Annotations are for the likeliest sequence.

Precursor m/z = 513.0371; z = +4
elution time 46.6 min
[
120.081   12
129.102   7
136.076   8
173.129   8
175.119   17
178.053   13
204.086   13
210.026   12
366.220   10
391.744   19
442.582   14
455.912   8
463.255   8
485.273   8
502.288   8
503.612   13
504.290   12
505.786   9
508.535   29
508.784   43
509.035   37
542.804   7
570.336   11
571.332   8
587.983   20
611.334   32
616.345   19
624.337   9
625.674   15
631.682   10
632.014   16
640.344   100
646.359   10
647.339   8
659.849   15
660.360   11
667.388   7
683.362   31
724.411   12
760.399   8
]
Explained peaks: 508.784 = prec-NH3^4, 509.035 = prec-NH3^4 iso1, 683.362 = b12-NH3^2, 508.535 = prec-H2O^4, 587.983 = b16^3, 175.119 = y1, 659.849 = y12^2, 625.674 = b17^3, 442.582 = b11^3, 724.411 = y7, 504.290 = b4, 120.081 = Imm-F, 570.336 = y5, 366.220 = b6^2, 505.786 = y9-NH3^2, 624.337 = y11^2, 760.399 = b14-NH3^2, 136.076 = Imm-Y, 173.129 = a2, 542.804 = y10^2, 667.388 = y6
Best match: LSFRARAYGFRGPGPQLR
Confidence in the match: 99%
Not ruled out: none
Modifications: none
Chemical formula: C93H145N31O22
Error: +0.6 ppm
Share of listed intensity explained: 51%
Cleavages seen: 9 of 17
From protein: Chromogranin-A (CHGA, P10645)
Residues: 374-391
Organism: Homo sapiens
Precursor neutral mass: 2048.119 Da

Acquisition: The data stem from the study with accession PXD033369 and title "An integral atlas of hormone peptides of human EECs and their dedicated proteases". This sample is of Homo sapiens origin. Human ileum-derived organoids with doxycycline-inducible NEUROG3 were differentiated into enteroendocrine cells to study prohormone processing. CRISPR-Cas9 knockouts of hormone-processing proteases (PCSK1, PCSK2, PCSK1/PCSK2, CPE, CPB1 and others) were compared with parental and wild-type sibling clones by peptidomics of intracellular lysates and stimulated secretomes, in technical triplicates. Conditions of this sample: genotype: wild type. The peptides were not produced by a protease digestion step. The spectra were recorded on Orbitrap Exploris 480.